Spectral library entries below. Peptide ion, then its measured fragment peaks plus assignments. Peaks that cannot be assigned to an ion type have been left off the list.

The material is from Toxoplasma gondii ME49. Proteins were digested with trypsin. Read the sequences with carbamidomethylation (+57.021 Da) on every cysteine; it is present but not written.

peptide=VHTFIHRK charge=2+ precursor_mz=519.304
[147.113,3] [y1]
[209.140,11] [a2]
[237.135,67] [b2]
[239.114,4] [HT internal]
[303.214,5] [y2]
[320.172,3] [b3-H2O]
[338.183,14] [b3]
[401.240,3] [y6 2+]
[437.246,2] [b7-H2O 2+]
[440.273,10] [y3]
[446.251,13] [b7 2+]
[460.765,37] [y7-H2O 2+]
[461.256,3] [y7-NH3 2+]
[467.240,2] [b4-H2O]
[469.770,46] [y7 2+]
[510.299,73] [precursor-H2O 2+]
[553.357,7] [y4]
[598.335,3] [b5]
[700.426,29] [y5]
[783.464,15] [y6-H2O]
[784.447,5] [y6-NH3]
[801.474,100] [y6]
[891.494,2] [b7]
Estimated confidence: high

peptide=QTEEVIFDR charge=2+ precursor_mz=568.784
[158.092,5] [y1-NH3]
[175.118,28] [y1]
[212.103,12] [b2-H2O]
[241.082,7] [EE-H2O internal]
[259.092,7] [EE internal]
[290.145,10] [y2]
[342.129,8] [b3-NH3]
[437.214,28] [y3]
[470.190,8] [b4-H2O]
[471.177,18] [b4-NH3]
[550.298,44] [y4]
[559.778,100] [precursor-H2O 2+]
[649.366,30] [y5]
[760.405,7] [y6-H2O]
[778.408,17] [y6]
[907.451,30] [y7]
[1008.501,7] [y8]
Estimated confidence: high

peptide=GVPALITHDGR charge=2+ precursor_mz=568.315
[157.097,4] [b2]
[169.097,13] [PA internal]
[175.119,1] [y1]
[232.140,10] [y2]
[254.150,1] [b3]
[282.181,12] [PAL internal]
[325.187,1] [b4]
[347.167,2] [y3]
[349.682,1] [y6 2+]
[395.265,5] [PALI internal]
[406.224,11] [y7 2+]
[410.277,2] [a5]
[438.270,3] [b5]
[441.743,4] [y8 2+]
[467.223,2] [ITHD internal]
[481.755,3] [y9-NH3 2+]
[484.226,6] [y4]
[490.269,100] [y9 2+]
[523.359,2] [a6]
[551.356,1] [b6]
[585.274,25] [y5]
[681.332,1] [y6-NH3]
[698.358,19] [y6]
[811.442,16] [y7]
[882.478,11] [y8]
[904.488,2] [b9]
[979.532,19] [y9]
Estimated confidence: high

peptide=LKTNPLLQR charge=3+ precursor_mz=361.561
[175.119,13] [y1]
[183.149,3] [PL-CO internal]
[211.144,2] [PL internal]
[216.098,3] [TN internal]
[242.186,2] [b2]
[269.155,10] [b5-NH3 2+]
[277.668,5] [b5 2+]
[286.151,5] [y2-NH3]
[303.178,20] [y2]
[313.702,5] [y5 2+]
[399.235,2] [y3-NH3]
[416.262,100] [y3]
[439.266,2] [b4-H2O]
[440.251,12] [b4-NH3]
[446.272,2] [b8-NH3 2+]
[457.277,21] [b4]
[485.295,7] [y8 2+]
[526.335,1] [a5]
[529.345,6] [y4]
[536.320,2] [b5-H2O]
[537.303,5] [b5-NH3]
[554.330,14] [b5]
[626.397,5] [y5]
[667.414,4] [b6]
Estimated confidence: high